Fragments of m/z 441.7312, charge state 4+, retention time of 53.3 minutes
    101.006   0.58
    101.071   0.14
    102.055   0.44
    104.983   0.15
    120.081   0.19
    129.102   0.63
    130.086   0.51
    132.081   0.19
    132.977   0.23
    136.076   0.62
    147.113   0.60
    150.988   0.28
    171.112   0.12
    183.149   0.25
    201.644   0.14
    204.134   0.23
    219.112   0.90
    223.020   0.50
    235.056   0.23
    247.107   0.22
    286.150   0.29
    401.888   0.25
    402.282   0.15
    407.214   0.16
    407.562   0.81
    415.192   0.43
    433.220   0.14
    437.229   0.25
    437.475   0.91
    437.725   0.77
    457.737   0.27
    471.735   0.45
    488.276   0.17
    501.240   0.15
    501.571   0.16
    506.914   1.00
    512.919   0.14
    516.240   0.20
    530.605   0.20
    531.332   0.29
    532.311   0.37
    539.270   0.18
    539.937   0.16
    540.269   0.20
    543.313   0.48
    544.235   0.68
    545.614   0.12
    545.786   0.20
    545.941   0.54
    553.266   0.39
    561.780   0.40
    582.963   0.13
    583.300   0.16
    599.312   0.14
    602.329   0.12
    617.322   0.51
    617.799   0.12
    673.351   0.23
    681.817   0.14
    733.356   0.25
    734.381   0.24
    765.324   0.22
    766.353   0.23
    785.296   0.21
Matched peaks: 147.11 [y1 +K], 402.28 [y3 +RV], 201.64 [y3++], 407.56 [y9+++], 286.15 [b2 +RE], 415.19 [b3 +E], 544.24 [b4 +E], 407.21 [b6++ +LR], 471.74 [b7++ +E], 553.27 [b8++ +Y], 681.82 [b10++ +QE], 506.91 [b11+++ +R], 539.94 [b12+++ +V], 129.10 [y1-H2O], 130.09 [y1-NH3], 545.79 [y8-NH3++], 602.33 [y9-NH3++], 516.24 [a4], 437.23 [precursor-H2O++++], 437.48 [precursor-NH3++++], 101.07 [imm. Q], 102.06 [imm. E], 136.08 [imm. Y], 437.73 [precursor-NH3++++ 13C], 540.27 [b12+++ 13C]
Putative peptide: REEELREYQERVK [99%]
PTMs: none
Elemental formula: C74H122N24O26
Share of listed intensity explained: 50%
Neutral mass: 1762.896 Da

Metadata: The sample derives from Homo sapiens. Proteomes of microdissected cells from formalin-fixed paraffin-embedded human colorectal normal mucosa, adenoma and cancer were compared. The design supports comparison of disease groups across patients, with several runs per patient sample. Experimental condition: material: colorectal tissue, microdissected cells (FFPE); clinical group: adenoma. The proteins underwent trypsin digestion. The method of fragmentation was HCD.